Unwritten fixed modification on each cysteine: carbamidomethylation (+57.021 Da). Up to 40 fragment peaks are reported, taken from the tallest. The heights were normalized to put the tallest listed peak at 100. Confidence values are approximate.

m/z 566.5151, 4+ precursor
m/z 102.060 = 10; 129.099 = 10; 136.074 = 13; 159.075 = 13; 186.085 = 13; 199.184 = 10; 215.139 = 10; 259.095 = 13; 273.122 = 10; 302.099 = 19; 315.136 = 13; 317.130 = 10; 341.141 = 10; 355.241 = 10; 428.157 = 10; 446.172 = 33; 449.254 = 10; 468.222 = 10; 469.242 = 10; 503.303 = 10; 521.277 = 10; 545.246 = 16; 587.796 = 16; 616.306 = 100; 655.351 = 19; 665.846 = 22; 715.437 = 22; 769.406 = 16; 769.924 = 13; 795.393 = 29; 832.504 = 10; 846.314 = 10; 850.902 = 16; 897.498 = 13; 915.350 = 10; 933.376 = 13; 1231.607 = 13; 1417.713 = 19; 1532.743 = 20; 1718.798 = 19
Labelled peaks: 655.35 y5, 587.80 y9^2, 1231.61 y10, 616.31 y10^2, 665.85 y11^2, 1417.71 y12, 1532.74 y13, 795.39 y14^2, 1718.80 y15, 317.13 b3, 446.17 b4, 545.25 b5, 846.31 b8, 933.38 b9, 521.28 y8-H2O^2, 850.90 y15-H2O^2, 428.16 b4-H2O, 915.35 b9-H2O, 302.10 internal EGD, 136.07 imm Y
First choice: MGQEVEGDSVGDEFKGYIFR
Est. probability: 0.99
Modifications: none | Elemental formula: C99H147N25O34S | Precursor error: +2.2 ppm | Matched intensity: 64% | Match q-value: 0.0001 | Order not shown by the fragments: M1-Q3, D12-K15, G16-R20

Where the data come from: The sample: organism: Schwanniomyces etchellsii; strain: CECT 11406; material: yeast cells. Digest: trypsin. Acquisition was done on TripleTOF 6600+.